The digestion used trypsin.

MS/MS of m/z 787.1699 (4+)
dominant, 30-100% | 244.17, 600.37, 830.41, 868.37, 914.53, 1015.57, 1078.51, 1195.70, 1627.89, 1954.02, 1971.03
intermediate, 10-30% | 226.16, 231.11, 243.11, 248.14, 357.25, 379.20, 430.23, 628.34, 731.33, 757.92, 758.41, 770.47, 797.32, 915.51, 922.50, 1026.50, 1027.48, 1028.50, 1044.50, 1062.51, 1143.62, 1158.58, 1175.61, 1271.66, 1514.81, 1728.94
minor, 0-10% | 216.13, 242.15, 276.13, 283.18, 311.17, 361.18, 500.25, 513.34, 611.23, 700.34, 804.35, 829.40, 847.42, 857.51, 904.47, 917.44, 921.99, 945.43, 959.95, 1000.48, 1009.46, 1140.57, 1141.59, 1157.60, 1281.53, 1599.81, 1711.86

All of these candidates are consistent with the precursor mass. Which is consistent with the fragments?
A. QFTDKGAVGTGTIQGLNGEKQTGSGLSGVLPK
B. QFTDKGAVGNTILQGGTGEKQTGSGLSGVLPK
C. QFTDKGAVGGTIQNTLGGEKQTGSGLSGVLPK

C
Matched ions (b and y): 13 for A, 12 for B and 20 for C.

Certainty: confident, 99%
Labelled peaks: 244.17 -> y2 | 1971.03 -> y20 | 1015.57 -> y11 | 830.41 -> b8-17 | 1627.89 -> y17 | 1954.02 -> y20-17 | 600.37 -> y6 | 914.53 -> y10 | 1044.50 -> b11-18 | 357.25 -> y3 | 1143.62 -> y12 | 757.92 -> y16^2+ | 731.33 -> b7-17 | 1062.51 -> b11 | 248.14 -> a2 | 1158.58 -> b12-17 | 226.16 -> y2-18 | 770.47 -> y8 | 1728.94 -> y18 | 1514.81 -> y16 | 1175.61 -> b12 | 243.11 -> int QN | 921.99 -> y19^2+ | 857.51 -> y9 | 1157.60 -> b12-18 | 847.42 -> b8 | 513.34 -> y5 | 276.13 -> b2 | 1141.59 -> y24-17^2+ | 242.15 -> int IQ | 904.47 -> b9 | 700.34 -> b14-18^2+